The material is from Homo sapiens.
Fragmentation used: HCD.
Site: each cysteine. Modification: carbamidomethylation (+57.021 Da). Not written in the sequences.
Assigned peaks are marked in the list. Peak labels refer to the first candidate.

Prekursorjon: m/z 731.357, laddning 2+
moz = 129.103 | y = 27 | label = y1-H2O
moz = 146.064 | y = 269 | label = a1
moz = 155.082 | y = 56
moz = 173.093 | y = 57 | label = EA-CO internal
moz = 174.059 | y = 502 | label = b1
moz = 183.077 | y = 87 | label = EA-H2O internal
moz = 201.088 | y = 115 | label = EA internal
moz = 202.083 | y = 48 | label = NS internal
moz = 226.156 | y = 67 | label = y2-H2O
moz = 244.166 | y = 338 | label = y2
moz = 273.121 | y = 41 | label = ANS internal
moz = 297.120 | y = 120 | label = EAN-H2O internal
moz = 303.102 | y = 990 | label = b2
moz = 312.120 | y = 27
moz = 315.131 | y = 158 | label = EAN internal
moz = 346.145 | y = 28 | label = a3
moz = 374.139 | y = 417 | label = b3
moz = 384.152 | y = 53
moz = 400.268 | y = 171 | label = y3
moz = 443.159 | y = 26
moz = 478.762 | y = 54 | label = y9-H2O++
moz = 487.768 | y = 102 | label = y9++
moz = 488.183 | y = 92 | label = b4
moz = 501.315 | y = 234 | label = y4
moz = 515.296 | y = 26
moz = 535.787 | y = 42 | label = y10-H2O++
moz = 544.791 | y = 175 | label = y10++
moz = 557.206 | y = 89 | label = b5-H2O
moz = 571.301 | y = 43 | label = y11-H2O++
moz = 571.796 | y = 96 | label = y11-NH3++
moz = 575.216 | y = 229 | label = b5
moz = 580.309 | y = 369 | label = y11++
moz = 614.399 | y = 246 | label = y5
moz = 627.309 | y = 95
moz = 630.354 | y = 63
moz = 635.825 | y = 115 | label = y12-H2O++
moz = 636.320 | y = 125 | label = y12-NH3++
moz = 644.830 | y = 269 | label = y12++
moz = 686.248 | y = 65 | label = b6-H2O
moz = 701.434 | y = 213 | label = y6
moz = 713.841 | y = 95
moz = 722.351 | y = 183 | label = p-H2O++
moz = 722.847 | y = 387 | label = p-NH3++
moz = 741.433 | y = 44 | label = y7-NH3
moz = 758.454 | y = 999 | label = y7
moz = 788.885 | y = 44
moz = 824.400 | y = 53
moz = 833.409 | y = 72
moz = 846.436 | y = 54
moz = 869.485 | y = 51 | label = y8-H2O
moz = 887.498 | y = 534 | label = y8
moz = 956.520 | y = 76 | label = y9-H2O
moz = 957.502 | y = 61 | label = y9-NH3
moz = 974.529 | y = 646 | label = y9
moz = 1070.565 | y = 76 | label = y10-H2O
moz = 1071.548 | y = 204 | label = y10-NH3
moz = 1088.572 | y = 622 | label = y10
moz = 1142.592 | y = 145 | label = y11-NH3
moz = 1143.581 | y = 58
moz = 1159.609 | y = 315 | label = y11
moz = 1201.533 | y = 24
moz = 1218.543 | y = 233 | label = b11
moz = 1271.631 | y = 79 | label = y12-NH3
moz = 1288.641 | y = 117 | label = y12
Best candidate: [+42.0106]-MEANSEGSLTRPK, probability 0.99
Calculated monoisotopic mass: 1460.6929 Da
Share of listed intensity explained: 94%
Protein match: Complexin-1 (CPLX1, O14810)
Residues: 86-98
Taxon: Homo sapiens
Precursor neutral mass: 1460.699 Da
Residues the ladder does not order: P12-K13